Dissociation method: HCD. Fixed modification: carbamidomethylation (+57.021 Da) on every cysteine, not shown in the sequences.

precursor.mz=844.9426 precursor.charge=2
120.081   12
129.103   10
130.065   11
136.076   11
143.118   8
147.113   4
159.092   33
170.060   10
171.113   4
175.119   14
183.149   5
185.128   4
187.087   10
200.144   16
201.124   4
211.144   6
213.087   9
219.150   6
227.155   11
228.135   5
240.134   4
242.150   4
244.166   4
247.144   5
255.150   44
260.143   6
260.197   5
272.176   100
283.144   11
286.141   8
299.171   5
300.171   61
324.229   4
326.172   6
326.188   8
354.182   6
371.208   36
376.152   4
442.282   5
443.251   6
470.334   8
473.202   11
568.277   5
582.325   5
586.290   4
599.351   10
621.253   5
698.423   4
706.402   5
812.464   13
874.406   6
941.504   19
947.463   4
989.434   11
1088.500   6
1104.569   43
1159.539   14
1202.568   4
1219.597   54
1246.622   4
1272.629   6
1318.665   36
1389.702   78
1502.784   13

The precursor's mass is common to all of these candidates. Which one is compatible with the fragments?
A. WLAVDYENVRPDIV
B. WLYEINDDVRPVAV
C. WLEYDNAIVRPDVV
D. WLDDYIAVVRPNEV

Select A (WLAVDYENVRPDIV). b and y ions that find a matching peak: 13 for A, 3 for B, 3 for C and 4 for D.

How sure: 90%
Fragment matches: 443.25 -> y4 | 599.35 -> y5 | 698.42 -> y6 | 812.46 -> y7 | 941.50 -> y8 | 1104.57 -> y9 | 1219.60 -> y10 | 1318.67 -> y11 | 1389.70 -> y12 | 1502.78 -> y13 | 300.17 -> b2 | 371.21 -> b3 | 1246.62 -> b10 | 582.33 -> y5-NH3 | 1202.57 -> y10-NH3 | 272.18 -> a2 | 143.12 -> int AV-CO | 171.11 -> int AV | 185.13 -> int LA | 213.09 -> int PD | 286.14 -> int AVD | 326.17 -> int PDI | 136.08 -> immonium Y | 159.09 -> immonium W